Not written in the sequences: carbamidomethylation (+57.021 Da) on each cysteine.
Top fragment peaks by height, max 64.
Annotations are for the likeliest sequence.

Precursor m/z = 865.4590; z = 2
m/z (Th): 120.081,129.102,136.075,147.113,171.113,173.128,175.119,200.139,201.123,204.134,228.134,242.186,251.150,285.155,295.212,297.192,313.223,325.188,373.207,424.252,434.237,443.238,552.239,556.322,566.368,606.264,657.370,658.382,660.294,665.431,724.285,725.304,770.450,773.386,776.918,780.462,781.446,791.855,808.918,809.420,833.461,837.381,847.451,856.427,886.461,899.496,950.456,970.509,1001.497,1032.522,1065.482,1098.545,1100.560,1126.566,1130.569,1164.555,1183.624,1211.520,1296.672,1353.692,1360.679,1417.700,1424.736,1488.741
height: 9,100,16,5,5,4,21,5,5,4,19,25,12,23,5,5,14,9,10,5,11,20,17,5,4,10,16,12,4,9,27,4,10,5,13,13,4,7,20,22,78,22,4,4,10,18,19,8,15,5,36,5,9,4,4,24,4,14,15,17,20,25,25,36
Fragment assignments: 175.12 [y1]; 552.24 [y4]; 724.29 [y6]; 837.38 [y7]; 950.46 [y8]; 1065.48 [y9]; 1164.56 [y10]; 1360.68 [y12]; 1417.70 [y13]; 1488.74 [y14]; 808.92 [y15(2+)]; 242.19 [b2]; 313.22 [b3]; 566.37 [b6]; 665.43 [b7]; 780.46 [b8]; 660.29 [y6-CH4SO]; 886.46 [y8-CH4SO]; 1100.56 [y10-CH4SO]; 1296.67 [y12-CH4SO]; 1353.69 [y13-CH4SO]; 1424.74 [y14-CH4SO]; 776.92 [y15-CH4SO(2+)]; 295.21 [b3-H2O]; 833.46 [precursor-CH4SO(2+)]; 325.19 [internal AGPV]; 809.42 [y15(2+)+i]
Proposed sequence: IKAGPVVDILGDEM[+15.9949]TR
Reliability: 0.99
Modified residues: oxidation on M14
Formula: C74H128N20O25S
Precursor mass error: -2.6 ppm
Matched intensity: 56%
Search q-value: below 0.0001
Order not fixed by the main ion series: P5-V6, G11-D12, E13-T15

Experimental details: Sampled organism(s): Nasonia vitripennis. Digestion protease: trypsin. The experiment used Q Exactive HF as its mass spectrometer.